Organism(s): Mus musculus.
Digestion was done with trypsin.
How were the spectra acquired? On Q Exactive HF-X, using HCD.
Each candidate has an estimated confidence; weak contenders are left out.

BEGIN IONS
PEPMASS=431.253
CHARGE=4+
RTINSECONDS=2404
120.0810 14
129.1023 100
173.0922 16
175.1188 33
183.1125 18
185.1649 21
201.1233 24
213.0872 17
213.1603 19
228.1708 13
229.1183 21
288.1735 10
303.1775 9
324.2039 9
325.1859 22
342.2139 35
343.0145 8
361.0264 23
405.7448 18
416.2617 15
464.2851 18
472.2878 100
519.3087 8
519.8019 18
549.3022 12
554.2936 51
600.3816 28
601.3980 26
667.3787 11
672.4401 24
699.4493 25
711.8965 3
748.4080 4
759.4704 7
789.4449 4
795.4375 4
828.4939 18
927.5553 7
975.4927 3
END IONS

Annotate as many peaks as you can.
y4 = 472.2878, b5 = 554.2936, b3 = 342.2139, y1 = 175.1188, y5 = 600.3816, y6 = 699.4493, int(SI) = 201.1233, b3-17 = 325.1859, int(DL) = 229.1183, y8^2 = 464.2851, int(SI-18) = 183.1125, y9-17^2 = 519.8019, y7 = 828.4939, y7-18^2 = 405.7448, int(PD) = 213.0872, b2 = 228.1708, b6 = 667.3787, b3-18 = 324.2039, y9-18^2 = 519.3087, y8 = 927.5553, b7 = 795.4375

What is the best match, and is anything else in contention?
KVNPDLQVEVKPSIR
Estimated confidence: 0.99